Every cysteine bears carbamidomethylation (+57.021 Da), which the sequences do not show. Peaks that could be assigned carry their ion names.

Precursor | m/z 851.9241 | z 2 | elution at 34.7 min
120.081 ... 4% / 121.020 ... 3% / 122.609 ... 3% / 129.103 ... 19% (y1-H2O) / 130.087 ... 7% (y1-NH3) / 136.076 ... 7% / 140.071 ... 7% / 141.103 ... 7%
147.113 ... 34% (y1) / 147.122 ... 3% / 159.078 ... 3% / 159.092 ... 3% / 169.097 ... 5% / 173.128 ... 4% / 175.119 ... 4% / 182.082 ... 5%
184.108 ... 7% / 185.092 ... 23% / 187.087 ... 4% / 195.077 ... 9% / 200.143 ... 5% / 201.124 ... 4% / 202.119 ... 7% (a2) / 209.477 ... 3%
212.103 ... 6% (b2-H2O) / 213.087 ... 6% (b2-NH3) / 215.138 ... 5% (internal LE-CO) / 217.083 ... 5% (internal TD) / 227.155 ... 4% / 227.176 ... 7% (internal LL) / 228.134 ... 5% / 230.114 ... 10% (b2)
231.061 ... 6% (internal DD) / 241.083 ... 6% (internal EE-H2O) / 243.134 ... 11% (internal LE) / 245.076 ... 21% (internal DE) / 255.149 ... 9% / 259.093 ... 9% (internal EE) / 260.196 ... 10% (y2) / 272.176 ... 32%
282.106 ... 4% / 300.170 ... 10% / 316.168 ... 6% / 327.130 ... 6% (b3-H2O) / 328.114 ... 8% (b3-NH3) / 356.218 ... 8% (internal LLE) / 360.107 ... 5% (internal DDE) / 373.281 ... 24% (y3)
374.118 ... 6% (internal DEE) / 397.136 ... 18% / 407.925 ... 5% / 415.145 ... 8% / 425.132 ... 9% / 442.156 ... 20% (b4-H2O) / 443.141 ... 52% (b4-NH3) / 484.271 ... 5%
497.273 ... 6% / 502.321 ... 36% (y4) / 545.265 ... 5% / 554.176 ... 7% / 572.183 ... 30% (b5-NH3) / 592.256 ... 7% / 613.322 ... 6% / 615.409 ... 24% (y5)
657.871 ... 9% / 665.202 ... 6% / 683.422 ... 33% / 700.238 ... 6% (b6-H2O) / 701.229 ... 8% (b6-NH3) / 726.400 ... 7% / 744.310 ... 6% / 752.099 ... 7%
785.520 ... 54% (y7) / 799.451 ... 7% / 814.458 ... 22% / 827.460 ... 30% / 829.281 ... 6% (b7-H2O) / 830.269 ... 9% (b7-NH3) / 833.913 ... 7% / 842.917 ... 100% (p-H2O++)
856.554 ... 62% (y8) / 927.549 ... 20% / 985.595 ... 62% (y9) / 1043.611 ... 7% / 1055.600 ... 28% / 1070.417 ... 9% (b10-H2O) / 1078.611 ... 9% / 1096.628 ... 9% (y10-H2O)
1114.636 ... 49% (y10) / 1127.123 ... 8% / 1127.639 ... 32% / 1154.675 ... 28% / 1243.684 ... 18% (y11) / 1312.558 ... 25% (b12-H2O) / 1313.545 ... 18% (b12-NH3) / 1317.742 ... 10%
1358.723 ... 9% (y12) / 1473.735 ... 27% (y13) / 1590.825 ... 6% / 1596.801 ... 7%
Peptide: QTDDEEEAGLLELLK (99%)
Chemical formula: C72H119N17O30
Matched intensity: 61%
Bonds covered: 12 of 14
Protein match: Exportin-2 (CSE1L, P55060)
Organism: Homo sapiens
Residues the ladder does not order: Q1-T2, G9-L10

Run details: The material is from Homo sapiens. Recorded for this sample: run type: fraction series; strain: Hep3B; material: cells; health: hepatocellular carcinoma; method: Q Exactive, data-dependent LC-MS/MS; fraction: fraction 23. Fragmented using HCD.